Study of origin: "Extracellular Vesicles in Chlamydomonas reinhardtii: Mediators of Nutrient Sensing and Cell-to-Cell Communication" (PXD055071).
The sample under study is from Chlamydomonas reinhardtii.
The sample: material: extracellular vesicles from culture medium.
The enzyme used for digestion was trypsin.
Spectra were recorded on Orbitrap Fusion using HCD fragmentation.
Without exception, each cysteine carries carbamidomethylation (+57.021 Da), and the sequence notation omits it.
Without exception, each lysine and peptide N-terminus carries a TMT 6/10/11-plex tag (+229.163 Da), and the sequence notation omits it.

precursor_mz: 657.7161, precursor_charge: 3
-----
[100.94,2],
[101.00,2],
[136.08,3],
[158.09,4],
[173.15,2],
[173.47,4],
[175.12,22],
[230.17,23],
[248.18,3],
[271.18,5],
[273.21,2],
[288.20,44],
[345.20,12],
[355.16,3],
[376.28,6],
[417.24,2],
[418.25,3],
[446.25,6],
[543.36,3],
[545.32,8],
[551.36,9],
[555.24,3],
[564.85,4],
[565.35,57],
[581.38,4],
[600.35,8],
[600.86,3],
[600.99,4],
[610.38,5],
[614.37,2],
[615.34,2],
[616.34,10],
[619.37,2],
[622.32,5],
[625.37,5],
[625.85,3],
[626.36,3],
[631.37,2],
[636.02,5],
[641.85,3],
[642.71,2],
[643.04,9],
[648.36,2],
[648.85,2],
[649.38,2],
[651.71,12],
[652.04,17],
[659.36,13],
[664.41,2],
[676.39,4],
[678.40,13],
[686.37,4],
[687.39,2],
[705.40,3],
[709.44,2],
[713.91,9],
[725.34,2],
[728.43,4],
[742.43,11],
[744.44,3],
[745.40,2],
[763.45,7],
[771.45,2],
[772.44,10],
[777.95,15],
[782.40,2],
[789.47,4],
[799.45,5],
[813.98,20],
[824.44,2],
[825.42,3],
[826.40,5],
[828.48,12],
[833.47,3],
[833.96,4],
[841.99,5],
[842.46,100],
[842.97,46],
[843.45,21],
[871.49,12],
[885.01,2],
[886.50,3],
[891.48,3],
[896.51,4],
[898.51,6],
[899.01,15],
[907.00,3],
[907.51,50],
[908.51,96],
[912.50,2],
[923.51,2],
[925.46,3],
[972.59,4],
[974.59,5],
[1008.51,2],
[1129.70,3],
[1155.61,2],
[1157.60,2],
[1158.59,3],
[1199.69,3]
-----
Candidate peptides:
1) DTVNIKPEQAELR | 99%
Formula: C80[13C]8H149N21[15N]2O27; Theoretical neutral mass: 1970.1202 Da; Explained intensity: 52%; Backbone bonds with an ion: 11 of 12; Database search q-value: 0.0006; Observed mass: 1970.126 Da; Cleavage: one end was not made by the enzyme; Order taken from the database: P7-E8
Assigned peaks:
* 158.09 = y1-NH3
* 175.12 = y1
* 230.17 = intact tag
* 271.18 = y2-NH3
* 288.20 = y2
* 345.20 = b1
* 355.16 = int(PEQ)
* 417.24 = y3
* 418.25 = a2
* 446.25 = b2
* 545.32 = b3
* 555.24 = int(PEQAE)
* 565.35 = b6++
* 600.35 = y8++
* 616.34 = y5
* 651.71 = parent-H2O+++
* 652.04 = parent-NH3+++
* 659.36 = b4
* 678.40 = b8++
* 705.40 = y10-NH3++
* 713.91 = y10++
* 742.43 = b9++
* 744.44 = a5
* 763.45 = y11++
* 772.44 = b5
* 777.95 = b10++
* 813.98 = y12++
* 824.44 = y7-H2O
* 825.42 = y7-NH3
* 833.47 = b11-H2O++
* 833.96 = b11-NH3++
* 842.46 = b11++
* 899.01 = b12++
* 1129.70 = b6
* 1199.69 = y8